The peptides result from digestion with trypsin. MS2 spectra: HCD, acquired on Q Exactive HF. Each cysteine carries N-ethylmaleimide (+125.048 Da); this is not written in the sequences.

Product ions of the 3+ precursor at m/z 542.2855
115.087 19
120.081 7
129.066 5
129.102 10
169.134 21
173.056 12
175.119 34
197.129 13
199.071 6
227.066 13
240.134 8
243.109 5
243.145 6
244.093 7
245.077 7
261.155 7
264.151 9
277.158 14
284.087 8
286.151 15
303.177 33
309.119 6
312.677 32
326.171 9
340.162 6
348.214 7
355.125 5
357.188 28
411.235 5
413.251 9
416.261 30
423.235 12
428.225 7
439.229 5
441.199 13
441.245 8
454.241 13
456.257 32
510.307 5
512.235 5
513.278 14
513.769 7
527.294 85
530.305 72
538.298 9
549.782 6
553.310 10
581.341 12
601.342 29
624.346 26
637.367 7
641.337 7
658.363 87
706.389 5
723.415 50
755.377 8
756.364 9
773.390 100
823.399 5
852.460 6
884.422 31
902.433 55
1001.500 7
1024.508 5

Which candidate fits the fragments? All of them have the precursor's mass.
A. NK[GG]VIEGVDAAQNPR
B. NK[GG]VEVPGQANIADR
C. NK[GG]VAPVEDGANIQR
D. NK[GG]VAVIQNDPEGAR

The answer is C, NK[GG]VAPVEDGANIQR. For the b and y ions, the match counts are 3 for A, 3 for B, 19 for C and 7 for D.

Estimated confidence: near certain, 98%
What each peak is: {"129.066": "internal-GA", "169.134": "internal-PV-CO", "173.056": "internal-DG", "175.119": "y(1)", "197.129": "internal-PV", "227.066": "internal-ED-H2O", "243.109": "internal-GAN", "244.093": "internal-DGA", "245.077": "internal-ED", "264.151": "b(4)++", "286.151": "y(2)-NH3", "303.177": "y(2)", "312.677": "b(5)++", "326.171": "internal-PVE", "340.162": "b(2)-NH3", "357.188": "b(2)", "413.251": "internal-K[GG]VA", "416.261": "y(3)", "439.229": "b(3)-NH3", "441.199": "internal-PVED", "456.257": "b(3)", "510.307": "internal-K[GG]VAP", "513.278": "y(4)-NH3", "527.294": "b(4)", "530.305": "y(4)", "549.782": "y(10)++", "601.342": "y(5)", "624.346": "b(5)", "641.337": "y(6)-NH3", "658.363": "y(6)", "706.389": "b(6)-NH3", "723.415": "b(6)", "755.377": "y(7)-H2O", "756.364": "y(7)-NH3", "773.390": "y(7)", "852.460": "b(7)", "884.422": "y(8)-H2O", "902.433": "y(8)", "1001.500": "y(9)", "1024.508": "b(9)"}